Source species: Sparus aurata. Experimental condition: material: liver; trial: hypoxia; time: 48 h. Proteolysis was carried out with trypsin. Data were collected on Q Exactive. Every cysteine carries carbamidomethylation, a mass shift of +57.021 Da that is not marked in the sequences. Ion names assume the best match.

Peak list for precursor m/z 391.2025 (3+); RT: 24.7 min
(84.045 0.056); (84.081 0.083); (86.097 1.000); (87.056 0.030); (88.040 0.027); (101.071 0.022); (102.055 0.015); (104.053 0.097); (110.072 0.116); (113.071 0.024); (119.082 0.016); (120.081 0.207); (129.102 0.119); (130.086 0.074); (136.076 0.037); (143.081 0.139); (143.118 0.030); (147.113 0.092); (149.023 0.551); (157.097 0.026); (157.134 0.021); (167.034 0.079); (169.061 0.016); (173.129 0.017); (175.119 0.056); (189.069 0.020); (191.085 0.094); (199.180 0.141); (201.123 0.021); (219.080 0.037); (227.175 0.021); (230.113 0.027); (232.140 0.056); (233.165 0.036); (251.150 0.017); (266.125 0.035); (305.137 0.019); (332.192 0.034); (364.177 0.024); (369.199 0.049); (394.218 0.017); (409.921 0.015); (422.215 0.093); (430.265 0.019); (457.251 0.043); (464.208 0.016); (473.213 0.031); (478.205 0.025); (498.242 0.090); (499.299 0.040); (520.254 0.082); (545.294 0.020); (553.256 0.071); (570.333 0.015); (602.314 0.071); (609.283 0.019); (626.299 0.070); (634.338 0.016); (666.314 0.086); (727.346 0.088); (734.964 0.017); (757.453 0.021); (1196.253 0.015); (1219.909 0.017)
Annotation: y1+ +R (175.12), y2+ +G (232.14), y3+ +H (369.20), y4+ +E (498.24), y5+ +Q (626.30), y6+ +T (727.35), y6++ (364.18), y8++ +SM (473.21), b2+ +LL (227.18), y5-NH3++ (305.14), y8-H2O++ (464.21), a2+ (199.18), int LS-CO (173.13), int SM-CO (191.09), int LS (201.12), int SM (219.08), int TQ (230.11), immonium E-H2O (84.05), immonium L/I (86.10), immonium Q (101.07), immonium E (102.06), immonium M (104.05), immonium H (110.07)
Putative peptide: LLSMTQEHGR, 99%
PTMs: none; Formula: C48H82N16O16S; Bond coverage: 7 of 9; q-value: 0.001; Taxon: Sparus aurata